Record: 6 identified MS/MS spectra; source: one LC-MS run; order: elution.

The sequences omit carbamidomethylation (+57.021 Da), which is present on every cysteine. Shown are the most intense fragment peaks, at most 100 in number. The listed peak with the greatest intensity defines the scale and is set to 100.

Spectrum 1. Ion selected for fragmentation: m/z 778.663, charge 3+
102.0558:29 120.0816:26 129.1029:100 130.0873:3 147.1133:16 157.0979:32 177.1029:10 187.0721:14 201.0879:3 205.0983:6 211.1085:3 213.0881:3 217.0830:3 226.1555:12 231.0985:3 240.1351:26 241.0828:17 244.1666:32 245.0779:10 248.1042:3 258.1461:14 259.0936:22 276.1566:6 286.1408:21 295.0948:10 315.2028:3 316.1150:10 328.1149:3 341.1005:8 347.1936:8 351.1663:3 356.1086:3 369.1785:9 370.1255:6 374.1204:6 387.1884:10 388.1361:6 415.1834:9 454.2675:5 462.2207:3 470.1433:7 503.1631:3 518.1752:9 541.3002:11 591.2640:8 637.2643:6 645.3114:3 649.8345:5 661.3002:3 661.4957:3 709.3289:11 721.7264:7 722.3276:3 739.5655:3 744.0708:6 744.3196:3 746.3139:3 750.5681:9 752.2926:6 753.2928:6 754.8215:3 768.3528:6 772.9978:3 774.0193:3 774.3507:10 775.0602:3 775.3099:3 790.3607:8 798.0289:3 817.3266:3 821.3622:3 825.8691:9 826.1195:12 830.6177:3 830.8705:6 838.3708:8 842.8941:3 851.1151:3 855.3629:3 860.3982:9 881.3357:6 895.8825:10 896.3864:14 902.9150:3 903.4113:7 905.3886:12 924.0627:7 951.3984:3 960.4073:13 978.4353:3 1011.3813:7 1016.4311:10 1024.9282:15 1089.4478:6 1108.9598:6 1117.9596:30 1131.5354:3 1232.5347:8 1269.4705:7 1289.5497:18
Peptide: VGEEEDEEKGPTEDAQEDAEK, probability 0.99
Formula: C93H144N24O46 | Calculated monoisotopic mass: 2332.9667 Da | Observed mass: 2332.967 Da | Order taken from the database: P11-E13, A15-Q16
Labelled peaks: 147.1133 is y1; 276.1566 is y2; 347.1936 is y3; 462.2207 is y4; 591.2640 is y5; 790.3607 is y7; 905.3886 is y8; 1232.5347 is y11; 1289.5497 is y12; 709.3289 is y13 2+; 838.3708 is y15 2+; 895.8825 is y16 2+; 960.4073 is y17 2+; 1024.9282 is y18 2+; 1089.4478 is y19 2+; 1117.9596 is y20 2+; 157.0979 is b2; 286.1408 is b3; 415.1834 is b4; 130.0873 is y1-NH3; 951.3984 is y17-H2O 2+; 1108.9598 is y20-H2O 2+; 129.1029 is a2; 258.1461 is a3; 387.1884 is a4; 187.0721 is int GE; 201.0879 is int AE; 213.0881 is int TE-H2O; 217.0830 is int ED-CO; 231.0985 is int TE; 241.0828 is int EE-H2O; 245.0779 is int ED; 259.0936 is int EE; 316.1150 is int GEE; 356.1086 is int EED-H2O; 370.1255 is int EEE-H2O; 374.1204 is int EED; 388.1361 is int EEE; 503.1631 is int EEED; 102.0558 is immonium E; 896.3864 is y16 2+ isotope

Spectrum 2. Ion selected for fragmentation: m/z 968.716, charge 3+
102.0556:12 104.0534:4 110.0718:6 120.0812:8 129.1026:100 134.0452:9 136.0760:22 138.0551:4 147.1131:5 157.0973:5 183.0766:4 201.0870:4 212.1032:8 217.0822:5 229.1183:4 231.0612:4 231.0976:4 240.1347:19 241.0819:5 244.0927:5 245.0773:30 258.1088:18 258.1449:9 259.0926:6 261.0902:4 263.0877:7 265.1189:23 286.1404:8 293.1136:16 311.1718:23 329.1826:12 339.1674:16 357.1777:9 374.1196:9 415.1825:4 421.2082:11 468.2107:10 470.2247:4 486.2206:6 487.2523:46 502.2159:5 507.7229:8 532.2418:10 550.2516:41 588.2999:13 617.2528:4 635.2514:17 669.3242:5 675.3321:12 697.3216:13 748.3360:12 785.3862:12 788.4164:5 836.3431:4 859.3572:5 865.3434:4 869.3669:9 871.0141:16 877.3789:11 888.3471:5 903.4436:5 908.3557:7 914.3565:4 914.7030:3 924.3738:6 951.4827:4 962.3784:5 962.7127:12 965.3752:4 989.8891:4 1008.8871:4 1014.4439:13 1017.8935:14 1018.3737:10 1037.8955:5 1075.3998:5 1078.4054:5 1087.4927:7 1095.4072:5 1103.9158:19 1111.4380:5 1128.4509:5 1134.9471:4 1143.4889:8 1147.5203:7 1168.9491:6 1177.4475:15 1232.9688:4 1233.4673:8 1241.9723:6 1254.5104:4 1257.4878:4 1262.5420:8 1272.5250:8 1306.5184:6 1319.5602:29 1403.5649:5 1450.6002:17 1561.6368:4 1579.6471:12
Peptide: YEKEFGDGSDENEMEEHELKDEED picked at isotope +1, probability 0.90
Formula: C119H171N29O54S | Calculated monoisotopic mass: 2902.1247 Da | Observed mass: 2903.126 Da (M+1 peak) | Order taken from the database: Y1-E2, G8-D10, N12-E13, K20-E22
Labelled peaks: 134.0452 is y1; 263.0877 is y2; 635.2514 is y5; 748.3360 is y6; 877.3789 is y7; 1014.4439 is y8; 507.7229 is y8 2+; 1143.4889 is y9; 1272.5250 is y10; 1403.5649 is y11; 888.3471 is y14 2+; 1017.8935 is y17 2+; 1075.3998 is y18 2+; 1103.9158 is y19 2+; 1177.4475 is y20 2+; 1241.9723 is y21 2+; 871.0141 is y22 3+; 293.1136 is b2; 421.2082 is b3; 550.2516 is b4; 697.3216 is b5; 869.3669 is b7; 1128.4509 is b10; 1257.4878 is b11; 1078.4054 is b18 2+; 1134.9471 is b19 2+; 245.0773 is y2-H2O; 374.1196 is y3-H2O; 1254.5104 is y10-H2O; 1008.8871 is y17-H2O 2+; 1095.4072 is y19-NH3 2+; 1232.9688 is y21-H2O 2+; 1233.4673 is y21-NH3 2+; 532.2418 is b4-H2O; 265.1189 is a2; 669.3242 is a5; 962.3784 is precursor-H2O 3+; 962.7127 is precursor-NH3 3+; 231.0976 is int EE-CO; 240.1347 is int EK-H2O; 241.0819 is int EE-H2O; 244.0927 is int EN; 258.1449 is int EK; 259.0926 is int EE; 261.0902 is int EM; 502.2159 is int KDEE; 102.0556 is immonium E; 104.0534 is immonium M; 110.0718 is immonium H; 120.0812 is immonium F; 136.0760 is immonium Y

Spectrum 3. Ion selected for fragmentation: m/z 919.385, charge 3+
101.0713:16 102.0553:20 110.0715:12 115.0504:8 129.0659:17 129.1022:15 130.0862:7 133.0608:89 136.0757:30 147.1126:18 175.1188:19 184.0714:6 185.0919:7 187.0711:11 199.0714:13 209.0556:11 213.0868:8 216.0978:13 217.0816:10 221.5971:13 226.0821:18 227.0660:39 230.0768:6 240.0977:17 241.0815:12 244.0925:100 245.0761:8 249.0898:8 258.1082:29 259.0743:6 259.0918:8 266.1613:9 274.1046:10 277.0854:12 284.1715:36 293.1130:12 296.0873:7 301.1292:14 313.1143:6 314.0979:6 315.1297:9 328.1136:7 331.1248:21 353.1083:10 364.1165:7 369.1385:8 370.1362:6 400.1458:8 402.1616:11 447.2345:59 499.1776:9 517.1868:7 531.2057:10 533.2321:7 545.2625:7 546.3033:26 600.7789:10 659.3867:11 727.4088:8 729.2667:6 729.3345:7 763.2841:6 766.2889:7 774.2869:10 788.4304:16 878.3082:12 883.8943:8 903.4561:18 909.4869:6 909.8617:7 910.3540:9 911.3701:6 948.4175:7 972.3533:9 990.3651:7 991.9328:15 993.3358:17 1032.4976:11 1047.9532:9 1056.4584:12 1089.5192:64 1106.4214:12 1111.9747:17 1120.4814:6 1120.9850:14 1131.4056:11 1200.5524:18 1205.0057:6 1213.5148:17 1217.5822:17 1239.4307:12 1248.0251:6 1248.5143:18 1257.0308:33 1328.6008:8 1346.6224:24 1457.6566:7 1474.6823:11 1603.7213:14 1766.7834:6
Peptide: DQSGEQESEYEQEQGEDELVYHK, probability 0.99
Formula: C114H166N30O50 | Calculated monoisotopic mass: 2755.1369 Da | Observed mass: 2755.133 Da | Order taken from the database: D1-Q2, G4-E5
Labelled peaks: 147.1126 is y1; 284.1715 is y2; 447.2345 is y3; 546.3033 is y4; 659.3867 is y5; 788.4304 is y6; 903.4561 is y7; 1032.4976 is y8; 1089.5192 is y9; 545.2625 is y9 2+; 1217.5822 is y10; 1346.6224 is y11; 1474.6823 is y12; 1603.7213 is y13; 1766.7834 is y14; 883.8943 is y14 2+; 948.4175 is y15 2+; 991.9328 is y16 2+; 1056.4584 is y17 2+; 1120.4814 is y18 2+; 1213.5148 is y20 2+; 1257.0308 is y21 2+; 244.0925 is b2; 331.1248 is b3; 517.1868 is b5; 774.2869 is b7; 990.3651 is b9; 129.1022 is y1-H2O; 130.0862 is y1-NH3; 266.1613 is y2-H2O; 1200.5524 is y10-NH3; 600.7789 is y10-NH3 2+; 1328.6008 is y11-H2O; 1457.6566 is y12-NH3; 729.3345 is y12-NH3 2+; 1111.9747 is y18-NH3 2+; 1205.0057 is y20-NH3 2+; 1248.0251 is y21-H2O 2+; 1248.5143 is y21-NH3 2+; 226.0821 is b2-H2O; 227.0660 is b2-NH3; 313.1143 is b3-H2O; 314.0979 is b3-NH3; 370.1362 is b4-H2O; 499.1776 is b5-H2O; 972.3533 is b9-H2O; 216.0978 is a2; 187.0711 is int GE; 199.0714 is int ES-H2O; 217.0816 is int ES; 240.0977 is int EQ-H2O; 245.0761 is int ED; 258.1082 is int EQ; 274.1046 is int SGE; 293.1130 is int EY; 301.1292 is int YH; 315.1297 is int GEQ; 402.1616 is int QSGE; 101.0713 is immonium Q; 102.0553 is immonium E; 110.0715 is immonium H; 136.0757 is immonium Y; 1120.9850 is y18 2+ isotope

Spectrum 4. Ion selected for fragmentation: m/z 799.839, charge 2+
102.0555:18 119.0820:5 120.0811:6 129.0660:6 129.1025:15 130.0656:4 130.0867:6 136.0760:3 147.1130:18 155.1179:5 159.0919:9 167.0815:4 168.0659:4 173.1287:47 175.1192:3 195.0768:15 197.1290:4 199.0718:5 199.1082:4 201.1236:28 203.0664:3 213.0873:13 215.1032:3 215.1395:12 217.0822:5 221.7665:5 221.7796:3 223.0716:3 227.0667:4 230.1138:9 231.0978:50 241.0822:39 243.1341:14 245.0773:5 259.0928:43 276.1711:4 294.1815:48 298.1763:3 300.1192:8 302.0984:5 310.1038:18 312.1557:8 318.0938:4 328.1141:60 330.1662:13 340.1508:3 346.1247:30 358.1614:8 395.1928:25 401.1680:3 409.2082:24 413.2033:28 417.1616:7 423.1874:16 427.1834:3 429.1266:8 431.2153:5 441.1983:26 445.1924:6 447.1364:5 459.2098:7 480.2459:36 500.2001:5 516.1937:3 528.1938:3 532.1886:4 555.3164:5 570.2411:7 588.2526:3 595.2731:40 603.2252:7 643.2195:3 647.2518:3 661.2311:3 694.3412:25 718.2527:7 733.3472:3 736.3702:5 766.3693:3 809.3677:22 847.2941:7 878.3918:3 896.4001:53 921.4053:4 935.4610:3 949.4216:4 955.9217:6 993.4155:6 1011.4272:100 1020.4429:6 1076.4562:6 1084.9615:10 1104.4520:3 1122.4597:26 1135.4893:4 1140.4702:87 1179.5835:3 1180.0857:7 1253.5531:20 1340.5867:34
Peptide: EESLEDSDVDADFK, probability 0.99
Formula: C66H99N15O31 | Calculated monoisotopic mass: 1597.6631 Da | Observed mass: 1597.663 Da | Order taken from the database: none
Labelled peaks: 147.1130 is y1; 294.1815 is y2; 409.2082 is y3; 480.2459 is y4; 595.2731 is y5; 694.3412 is y6; 809.3677 is y7; 896.4001 is y8; 1011.4272 is y9; 1140.4702 is y10; 1253.5531 is y11; 1340.5867 is y12; 259.0928 is b2; 346.1247 is b3; 459.2098 is b4; 588.2526 is b5; 129.1025 is y1-H2O; 130.0867 is y1-NH3; 276.1711 is y2-H2O; 878.3918 is y8-H2O; 993.4155 is y9-H2O; 1122.4597 is y10-H2O; 241.0822 is b2-H2O; 328.1141 is b3-H2O; 441.1983 is b4-H2O; 570.2411 is b5-H2O; 102.0555 is a1; 231.0978 is a2; 431.2153 is a4; 173.1287 is int SL-CO; 199.0718 is int ES-H2O; 201.1236 is int SL; 203.0664 is int DS; 215.1032 is int DV; 215.1395 is int LE-CO; 217.0822 is int ES; 227.0667 is int ED-H2O; 243.1341 is int LE; 245.0773 is int ED; 302.0984 is int DAD; 312.1557 is int ESL-H2O; 318.0938 is int DSD; 330.1662 is int ESL; 340.1508 is int LED-H2O; 358.1614 is int LED; 401.1680 is int DVDA; 417.1616 is int DSDV; 445.1924 is int SLED; 447.1364 is int EDSD; 120.0811 is immonium F

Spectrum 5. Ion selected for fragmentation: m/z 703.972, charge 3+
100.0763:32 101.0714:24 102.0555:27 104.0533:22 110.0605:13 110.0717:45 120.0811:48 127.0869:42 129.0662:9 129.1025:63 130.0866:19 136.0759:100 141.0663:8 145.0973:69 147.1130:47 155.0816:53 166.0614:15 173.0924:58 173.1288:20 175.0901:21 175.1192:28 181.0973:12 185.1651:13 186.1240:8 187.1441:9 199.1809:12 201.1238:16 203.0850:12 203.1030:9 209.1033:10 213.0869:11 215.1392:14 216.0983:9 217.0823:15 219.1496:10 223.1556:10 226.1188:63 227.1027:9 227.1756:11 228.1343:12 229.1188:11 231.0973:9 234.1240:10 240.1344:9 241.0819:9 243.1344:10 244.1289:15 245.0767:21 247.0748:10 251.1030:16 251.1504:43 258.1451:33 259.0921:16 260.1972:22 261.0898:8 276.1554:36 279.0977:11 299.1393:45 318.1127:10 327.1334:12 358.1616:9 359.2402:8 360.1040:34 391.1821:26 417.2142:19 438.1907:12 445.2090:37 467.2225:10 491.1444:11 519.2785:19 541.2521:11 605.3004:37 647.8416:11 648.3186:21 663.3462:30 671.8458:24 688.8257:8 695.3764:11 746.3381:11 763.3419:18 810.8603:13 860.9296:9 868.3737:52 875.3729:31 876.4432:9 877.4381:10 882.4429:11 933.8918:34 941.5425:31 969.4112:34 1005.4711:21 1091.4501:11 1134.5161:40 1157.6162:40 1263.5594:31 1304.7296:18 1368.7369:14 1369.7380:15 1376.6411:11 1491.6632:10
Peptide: ATAMDEDLEEELDEKDEK, probability 0.99
Formula: C85H136N20O40S | Calculated monoisotopic mass: 2108.8943 Da | Observed mass: 2108.894 Da | Order taken from the database: A1-T2, E11-L12
Labelled peaks: 147.1130 is y1; 276.1554 is y2; 391.1821 is y3; 519.2785 is y4; 648.3186 is y5; 763.3419 is y6; 1005.4711 is y8; 1134.5161 is y9; 1263.5594 is y10; 1376.6411 is y11; 688.8257 is y11 2+; 1491.6632 is y12; 746.3381 is y12 2+; 810.8603 is y13 2+; 868.3737 is y14 2+; 933.8918 is y15 2+; 969.4112 is y16 2+; 173.0924 is b2; 244.1289 is b3; 129.1025 is y1-H2O; 130.0866 is y1-NH3; 258.1451 is y2-H2O; 155.0816 is b2-H2O; 226.1188 is b3-H2O; 145.0973 is a2; 318.1127 is int AMD; 358.1616 is int EDL; 360.1040 is int DED; 491.1444 is int MDED; 102.0555 is immonium E; 104.0533 is immonium M

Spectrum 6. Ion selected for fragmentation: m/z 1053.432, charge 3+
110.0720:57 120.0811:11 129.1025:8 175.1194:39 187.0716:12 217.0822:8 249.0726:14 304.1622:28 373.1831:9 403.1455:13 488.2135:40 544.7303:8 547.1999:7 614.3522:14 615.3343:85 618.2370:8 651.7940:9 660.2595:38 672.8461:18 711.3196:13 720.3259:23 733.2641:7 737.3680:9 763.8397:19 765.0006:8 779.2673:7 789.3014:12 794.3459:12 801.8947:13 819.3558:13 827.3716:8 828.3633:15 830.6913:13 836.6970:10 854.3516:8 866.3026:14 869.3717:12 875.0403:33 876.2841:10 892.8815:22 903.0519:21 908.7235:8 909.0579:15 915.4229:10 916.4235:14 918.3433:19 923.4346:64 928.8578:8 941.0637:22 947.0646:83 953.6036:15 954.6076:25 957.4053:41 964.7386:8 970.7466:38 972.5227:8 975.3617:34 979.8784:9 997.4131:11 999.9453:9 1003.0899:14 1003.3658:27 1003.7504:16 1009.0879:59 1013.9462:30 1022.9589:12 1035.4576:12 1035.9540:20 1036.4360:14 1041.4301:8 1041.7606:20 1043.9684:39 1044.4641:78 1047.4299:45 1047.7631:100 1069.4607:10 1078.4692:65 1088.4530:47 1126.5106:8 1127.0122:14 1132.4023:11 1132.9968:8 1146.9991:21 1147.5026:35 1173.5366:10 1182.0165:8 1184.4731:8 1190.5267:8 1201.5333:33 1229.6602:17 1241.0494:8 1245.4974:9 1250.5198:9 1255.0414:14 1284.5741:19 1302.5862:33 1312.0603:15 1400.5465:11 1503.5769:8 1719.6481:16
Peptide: TRDDGDEEGLLTHSEEELEHSQDTDADD, probability 0.99
Formula: C124H188N36O61 | Calculated monoisotopic mass: 3157.2716 Da | Observed mass: 3157.274 Da | Order taken from the database: T1-D3, G5-D6, Q22-D23, T24-A26
Labelled peaks: 249.0726 is y2; 779.2673 is y7; 866.3026 is y8; 1003.3658 is y9; 1132.4023 is y10; 1245.4974 is y11; 1503.5769 is y13; 1719.6481 is y15; 928.8578 is y16 2+; 373.1831 is b3; 488.2135 is b4; 660.2595 is b6; 789.3014 is b7; 918.3433 is b8; 975.3617 is b9; 1088.4530 is b10; 544.7303 is b10 2+; 1201.5333 is b11; 1302.5862 is b12; 651.7940 is b12 2+; 720.3259 is b13 2+; 763.8397 is b14 2+; 828.3633 is b15 2+; 892.8815 is b16 2+; 957.4053 is b17 2+; 1013.9462 is b18 2+; 1078.4692 is b19 2+; 1146.9991 is b20 2+; 1190.5267 is b21 2+; 1312.0603 is b23 2+; 1284.5741 is b12-H2O; 711.3196 is b13-H2O 2+; 819.3558 is b15-H2O 2+; 1069.4607 is b19-H2O 2+; 1173.5366 is a11; 1047.4299 is precursor-H2O 3+; 1047.7631 is precursor-NH3 3+; 187.0716 is int EG; 217.0822 is int SE; 403.1455 is int DTDA; 110.0720 is immonium H; 1147.5026 is b20 2+ isotope

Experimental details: The sample material stems from Homo sapiens. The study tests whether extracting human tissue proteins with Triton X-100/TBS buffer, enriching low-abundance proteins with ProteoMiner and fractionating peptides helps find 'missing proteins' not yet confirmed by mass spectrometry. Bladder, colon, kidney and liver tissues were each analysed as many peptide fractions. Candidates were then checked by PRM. Sample conditions: material: bladder tissue; method: LC-MS/MS, Q Exactive HF. The spectra were recorded with HCD fragmentation.